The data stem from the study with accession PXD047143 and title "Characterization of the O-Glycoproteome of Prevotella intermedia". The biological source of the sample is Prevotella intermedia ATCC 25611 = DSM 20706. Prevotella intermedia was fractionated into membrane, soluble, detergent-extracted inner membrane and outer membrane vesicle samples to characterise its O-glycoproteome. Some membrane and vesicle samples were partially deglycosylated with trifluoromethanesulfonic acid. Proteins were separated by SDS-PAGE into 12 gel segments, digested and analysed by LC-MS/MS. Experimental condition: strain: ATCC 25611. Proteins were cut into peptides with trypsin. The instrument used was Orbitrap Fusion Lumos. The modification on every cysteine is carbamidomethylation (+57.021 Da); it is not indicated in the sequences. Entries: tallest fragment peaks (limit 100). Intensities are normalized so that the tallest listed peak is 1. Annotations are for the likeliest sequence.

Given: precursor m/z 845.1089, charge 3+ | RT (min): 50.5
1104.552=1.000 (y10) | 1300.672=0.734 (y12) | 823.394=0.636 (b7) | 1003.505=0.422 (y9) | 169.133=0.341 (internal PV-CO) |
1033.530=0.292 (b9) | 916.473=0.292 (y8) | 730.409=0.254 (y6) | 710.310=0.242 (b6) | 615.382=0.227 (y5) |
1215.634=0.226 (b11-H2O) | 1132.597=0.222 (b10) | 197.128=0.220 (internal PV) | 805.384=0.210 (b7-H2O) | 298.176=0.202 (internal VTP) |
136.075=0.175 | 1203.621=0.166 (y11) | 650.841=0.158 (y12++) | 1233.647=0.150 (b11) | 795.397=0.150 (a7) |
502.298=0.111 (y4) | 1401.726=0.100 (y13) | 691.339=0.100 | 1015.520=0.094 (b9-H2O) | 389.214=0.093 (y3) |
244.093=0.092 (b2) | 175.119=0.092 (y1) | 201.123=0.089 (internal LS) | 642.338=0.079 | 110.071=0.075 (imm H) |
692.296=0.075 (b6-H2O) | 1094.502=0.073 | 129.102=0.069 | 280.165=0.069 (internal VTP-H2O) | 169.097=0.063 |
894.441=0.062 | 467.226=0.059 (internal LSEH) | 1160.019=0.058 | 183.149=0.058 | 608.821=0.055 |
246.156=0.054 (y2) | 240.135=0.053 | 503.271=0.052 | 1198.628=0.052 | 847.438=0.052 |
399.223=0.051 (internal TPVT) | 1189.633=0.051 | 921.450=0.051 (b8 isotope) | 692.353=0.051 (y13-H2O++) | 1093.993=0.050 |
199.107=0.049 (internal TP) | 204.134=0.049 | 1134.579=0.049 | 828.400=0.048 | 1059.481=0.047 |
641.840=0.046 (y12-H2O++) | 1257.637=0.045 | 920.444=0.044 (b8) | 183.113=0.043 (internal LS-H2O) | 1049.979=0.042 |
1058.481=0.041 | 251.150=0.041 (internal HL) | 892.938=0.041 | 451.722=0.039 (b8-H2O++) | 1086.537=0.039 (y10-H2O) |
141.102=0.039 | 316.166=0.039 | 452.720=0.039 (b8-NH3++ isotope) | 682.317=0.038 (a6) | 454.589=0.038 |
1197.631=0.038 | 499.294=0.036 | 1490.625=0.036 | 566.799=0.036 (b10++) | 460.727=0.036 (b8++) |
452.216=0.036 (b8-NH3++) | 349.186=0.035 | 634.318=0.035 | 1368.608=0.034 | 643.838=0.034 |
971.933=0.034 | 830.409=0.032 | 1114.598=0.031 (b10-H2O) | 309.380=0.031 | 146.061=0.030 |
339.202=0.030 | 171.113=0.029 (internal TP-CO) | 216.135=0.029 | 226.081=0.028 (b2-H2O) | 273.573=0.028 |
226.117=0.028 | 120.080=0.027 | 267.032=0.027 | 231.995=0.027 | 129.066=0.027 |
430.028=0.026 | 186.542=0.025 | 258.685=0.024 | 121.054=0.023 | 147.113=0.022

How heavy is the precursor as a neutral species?
The value is 2532.305 Da, the product of (m/z − 1.00728) and 3.

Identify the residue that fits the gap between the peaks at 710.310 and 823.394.
A difference of 113.084 is observed; it matches leucine or isoleucine (L/I), residue mass 113.084.

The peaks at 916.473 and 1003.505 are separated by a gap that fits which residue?
The difference is 87.032, which corresponds to serine (S), residue mass 87.032.

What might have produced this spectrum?
  ENLSEHLPIVTPVTSADDILE(+14.02)AR	probable

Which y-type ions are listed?
y1, y2, y3, y4, y5, y6, y8, y9, y10, y11, y12 and y13.

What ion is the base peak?
mz=1104.552; ion=y10; description=the last 10 residues (TSADDILEAR), charge 1+

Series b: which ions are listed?
b2, b6, b7, b8, b9, b10 and b11.